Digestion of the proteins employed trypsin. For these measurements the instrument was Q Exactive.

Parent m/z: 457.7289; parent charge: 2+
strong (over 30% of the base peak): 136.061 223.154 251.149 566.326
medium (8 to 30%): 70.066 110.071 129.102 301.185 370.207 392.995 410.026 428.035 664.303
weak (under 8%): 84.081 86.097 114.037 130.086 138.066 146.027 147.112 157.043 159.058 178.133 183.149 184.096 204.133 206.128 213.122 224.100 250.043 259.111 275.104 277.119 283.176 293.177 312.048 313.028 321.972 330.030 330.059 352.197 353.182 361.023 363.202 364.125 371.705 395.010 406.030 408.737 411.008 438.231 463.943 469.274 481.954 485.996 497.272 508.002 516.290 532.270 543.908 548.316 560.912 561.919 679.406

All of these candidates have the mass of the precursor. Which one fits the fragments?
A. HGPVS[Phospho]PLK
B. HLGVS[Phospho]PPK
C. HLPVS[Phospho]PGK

Option C: HLPVS[Phospho]PGK. Number of matched b and y ions: 1 for A, 3 for B and 5 for C.

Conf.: 99%
Annotated peaks: 70.066 immonium P, 84.081 immonium K-NH3, 86.097 immonium L/I, 110.071 immonium H, 129.102 y1-H2O+, 130.086 y1-NH3+, 147.112 y1+, 204.133 y2+, 223.154 a2+, 251.149 b2+, 283.176 y3-H2O+, 301.185 y3+, 364.125 internal PVS[Phospho], 370.207 y4-H3PO4+, 408.737 prec-H3PO4++, 469.274 y5-H3PO4+, 516.290 b5-H3PO4+, 566.326 y6-H3PO4+, 664.303 y6+, 679.406 y7-H3PO4+